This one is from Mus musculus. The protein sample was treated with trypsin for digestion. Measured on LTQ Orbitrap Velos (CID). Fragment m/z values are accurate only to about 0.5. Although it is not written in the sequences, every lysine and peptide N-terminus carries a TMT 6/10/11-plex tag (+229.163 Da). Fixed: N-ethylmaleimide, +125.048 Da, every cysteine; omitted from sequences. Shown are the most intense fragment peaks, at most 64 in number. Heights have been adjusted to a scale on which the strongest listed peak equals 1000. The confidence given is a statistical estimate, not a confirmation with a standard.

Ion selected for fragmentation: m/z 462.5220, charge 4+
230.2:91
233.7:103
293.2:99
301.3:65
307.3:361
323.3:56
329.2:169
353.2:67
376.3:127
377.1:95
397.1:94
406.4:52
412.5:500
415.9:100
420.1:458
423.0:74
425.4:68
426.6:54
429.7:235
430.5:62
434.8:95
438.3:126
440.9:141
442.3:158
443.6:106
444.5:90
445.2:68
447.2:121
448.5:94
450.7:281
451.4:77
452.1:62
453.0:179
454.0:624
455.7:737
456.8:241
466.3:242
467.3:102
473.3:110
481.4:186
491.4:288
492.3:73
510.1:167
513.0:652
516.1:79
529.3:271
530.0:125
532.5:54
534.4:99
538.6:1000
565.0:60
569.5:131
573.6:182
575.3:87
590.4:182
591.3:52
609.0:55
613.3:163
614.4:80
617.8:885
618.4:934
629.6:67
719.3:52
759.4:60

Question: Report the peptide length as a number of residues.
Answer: The peptide has 12 residues.

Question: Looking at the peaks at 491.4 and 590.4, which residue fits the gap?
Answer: The peaks are 99.0 apart, matching valine (V) with residue mass 99.1.

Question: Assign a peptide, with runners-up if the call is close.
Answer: VHFPIPHAEVDK, 99%

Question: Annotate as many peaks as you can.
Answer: b2++ (233.7); a1 (301.3); b3++ (307.3); b1 (329.2); y1 (376.3); b5++ or y9+++ (412.5); b9+++ (420.1); a2 (438.3); b2 (466.3); b2 iso1 (467.3); y2-H2O (473.3); y2 (491.4); y2 iso1 (492.3); y7++ (513.0); b7++ (529.3); b8++ (565.0); y8++ (569.5); y3 (590.4); y3 iso1 (591.3); b3 (613.3); b3 iso1 (614.4); y9++ (617.8); y4 (719.3)

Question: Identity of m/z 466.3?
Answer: m/z 466.3 is due to b2, that is, the first 2 residues (VH), charge 1+.

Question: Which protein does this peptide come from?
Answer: Transforming growth factor beta receptor type 3 (Tgfbr3, O88393), residues 673 to 684.

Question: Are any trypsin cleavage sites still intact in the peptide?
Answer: No missed sites.